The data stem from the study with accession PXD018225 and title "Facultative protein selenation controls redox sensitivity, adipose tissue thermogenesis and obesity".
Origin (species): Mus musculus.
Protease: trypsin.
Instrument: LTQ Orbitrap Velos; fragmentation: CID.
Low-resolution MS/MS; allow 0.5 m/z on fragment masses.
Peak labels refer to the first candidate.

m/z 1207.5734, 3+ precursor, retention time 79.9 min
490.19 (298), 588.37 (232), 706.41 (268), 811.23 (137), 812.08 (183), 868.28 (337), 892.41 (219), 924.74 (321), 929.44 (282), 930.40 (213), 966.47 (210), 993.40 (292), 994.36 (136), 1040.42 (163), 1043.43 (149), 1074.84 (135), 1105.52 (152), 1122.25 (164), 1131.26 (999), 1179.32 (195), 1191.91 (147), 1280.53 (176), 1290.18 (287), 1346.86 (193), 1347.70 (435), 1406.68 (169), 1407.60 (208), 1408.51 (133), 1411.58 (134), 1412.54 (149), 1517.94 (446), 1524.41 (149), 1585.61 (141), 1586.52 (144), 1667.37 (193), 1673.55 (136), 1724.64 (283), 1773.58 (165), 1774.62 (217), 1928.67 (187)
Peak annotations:
| m/z | ion |
|---|---|
| 929.44 | y7+ |
| 1043.43 | y8+ +N |
| 1585.61 | y12+ |
| 1773.58 | y14+ +TS |
| 1105.52 | y18++ |
| 588.37 | b3+ +[+229.1629]-DQD |
| 1040.42 | b7+ |
| 1411.58 | b10+ +ENQ |
| 706.41 | b10++ |
| 868.28 | b13++ +PLL |
| 924.74 | b14++ +L |
| 1346.86 | b21++ |
| 1280.53 | b20-H2O++ |
| 966.47 | b15-NH3++ or b15-H2O++ |
| 930.40 | y7+ M+1 |
| 1412.54 | b10+ M+1 |
| 1586.52 | y12+ M+1 |
| 1774.62 | y14+ M+1 |
First choice: [+229.1629]-DQDFPAHENQPLLLTSGC[+125.0477]QENPQEWVDR
Certainty: probable, 90%
Alternative assignments: none found
Mods: a TMT 6/10/11-plex tag on the N-terminus and N-ethylmaleimide on C18 | Error: +3.9 ppm | Explained intensity: 40% | Cleavages seen: 8 of 27 | Observed mass: 3619.698 Da